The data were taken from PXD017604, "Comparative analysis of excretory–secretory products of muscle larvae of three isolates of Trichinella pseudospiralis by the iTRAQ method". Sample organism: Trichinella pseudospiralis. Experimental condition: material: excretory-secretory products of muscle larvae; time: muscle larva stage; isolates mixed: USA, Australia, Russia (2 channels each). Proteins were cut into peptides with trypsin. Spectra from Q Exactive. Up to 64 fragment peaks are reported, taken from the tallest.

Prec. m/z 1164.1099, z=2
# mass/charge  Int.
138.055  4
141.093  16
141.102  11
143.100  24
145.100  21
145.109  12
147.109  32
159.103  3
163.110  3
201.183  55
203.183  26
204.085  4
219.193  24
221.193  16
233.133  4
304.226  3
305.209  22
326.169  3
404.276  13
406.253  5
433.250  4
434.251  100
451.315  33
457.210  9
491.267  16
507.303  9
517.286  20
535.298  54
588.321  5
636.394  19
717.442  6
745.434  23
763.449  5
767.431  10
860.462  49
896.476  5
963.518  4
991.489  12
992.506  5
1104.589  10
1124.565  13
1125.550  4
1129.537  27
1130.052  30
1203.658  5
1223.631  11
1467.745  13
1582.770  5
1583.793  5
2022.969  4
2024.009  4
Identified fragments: y1 +K(itraq8) 451.315 | y3 +GQ 636.394 | y4 +M 767.431 | y5 +E 896.476 | y7 +NN 1124.565 | y8 +V 1223.631 | y10 +MI 1467.745 | y11 +D 1582.770 | b1 +(itraq8)-E 434.251 | b2 +T 535.298 | b4 +PL 745.434 | b5 +D 860.462 | b6 +M 991.489 | b7 +I 1104.589 | b8 +V 1203.658 | y6-H2O 992.506 | b2-H2O 517.286 | a1 406.253 | a2 507.303 | a4 717.442 | internal PLD 326.169 | internal PLDM 457.210 | tag ion 305.209
Interpretation: (itraq8)-ETPLDMIVNNEMGQK(itraq8)
Conf.: 99%
Could also be: nothing close
Modifications: an iTRAQ 8-plex tag on the N-terminus and an iTRAQ 8-plex tag on K15
Explained intensity: 54%
Bonds covered: 11 of 14
Neutral mass: 2326.205 Da
Cleavage: one end was not made by the enzyme
Order taken from the database: P3-L4, G13-Q14